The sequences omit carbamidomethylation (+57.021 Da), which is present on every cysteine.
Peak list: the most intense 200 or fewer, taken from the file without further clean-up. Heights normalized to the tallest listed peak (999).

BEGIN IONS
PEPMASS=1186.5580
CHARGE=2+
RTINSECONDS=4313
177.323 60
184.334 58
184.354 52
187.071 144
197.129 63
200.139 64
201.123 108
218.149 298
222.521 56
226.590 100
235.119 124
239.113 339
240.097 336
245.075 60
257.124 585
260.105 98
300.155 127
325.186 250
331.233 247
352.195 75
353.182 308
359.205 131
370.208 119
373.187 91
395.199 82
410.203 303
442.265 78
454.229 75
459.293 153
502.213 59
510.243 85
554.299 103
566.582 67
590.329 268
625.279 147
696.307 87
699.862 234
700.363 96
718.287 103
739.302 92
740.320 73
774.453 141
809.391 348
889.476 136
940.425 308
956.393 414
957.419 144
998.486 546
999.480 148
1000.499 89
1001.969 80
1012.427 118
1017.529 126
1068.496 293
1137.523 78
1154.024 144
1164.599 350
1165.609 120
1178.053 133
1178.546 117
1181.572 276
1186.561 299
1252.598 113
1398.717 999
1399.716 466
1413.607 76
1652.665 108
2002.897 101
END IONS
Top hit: QQIGESDTDPHFQDALMQLAK
Probability: 99%
Modifications: none; Theoretical neutral mass: 2371.1114 Da; Error: -4.2 ppm; Backbone bonds with an ion: 11 of 20; Organism: Homo sapiens; Observed mass: 2371.101 Da; Order not fixed by the main ion series: G4-D9, P10-H11, A15-L16, A20-K21
Annotated peaks:
- y2 +AK, 218.149
- y3 +L, 331.233
- y4 +Q, 459.293
- y5 +M, 590.329
- y7 +AL, 774.453
- y8 +D, 889.476
- y9 +Q, 1017.529
- y10 +F, 1164.599
- y12 +PH, 1398.717
- y12²⁺, 699.862
- y18, 2002.897
- y18²⁺, 1001.969
- b2 +QQ, 257.124
- b3 +I, 370.208
- b17²⁺, 957.419
- y2-H2O, 200.139
- y2-NH3, 201.123
- y4-NH3, 442.265
- y9-NH3, 1000.499
- b2-H2O, 239.113
- b2-NH3, 240.097
- b3-H2O, 352.195
- b3-NH3, 353.182
- b4-NH3, 410.203
- b7-H2O, 740.320
- b9-H2O, 956.393
- b15-NH3, 1652.665
- b18-H2O²⁺, 1012.427
- prec-NH3²⁺, 1178.053
- prec²⁺, 1186.561
- internal-GE, 187.071
- internal-PH, 235.119
- internal-MQ, 260.105
- internal-IGE, 300.155
- internal-LMQ, 373.187
- internal-PHFQ, 510.243
- internal-PHFQDA, 696.307
- y12²⁺+i, 700.363
- y10+i, 1165.609
- prec-NH3²⁺+i, 1178.546
- y12+i, 1399.716

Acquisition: The biological material was derived from Homo sapiens. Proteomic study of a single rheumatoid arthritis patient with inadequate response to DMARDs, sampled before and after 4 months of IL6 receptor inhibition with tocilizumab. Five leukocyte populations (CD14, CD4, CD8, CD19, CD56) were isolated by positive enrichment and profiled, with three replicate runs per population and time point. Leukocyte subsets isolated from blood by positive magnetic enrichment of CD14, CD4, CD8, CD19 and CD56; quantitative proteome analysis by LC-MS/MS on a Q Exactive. The sample: clinical group: rheumatoid arthritis; material: CD14+ monocytes; treatment: tocilizumab; time: 4 months; method: LC-MS/MS Q Exactive. The technique used to fragment the peptides was HCD.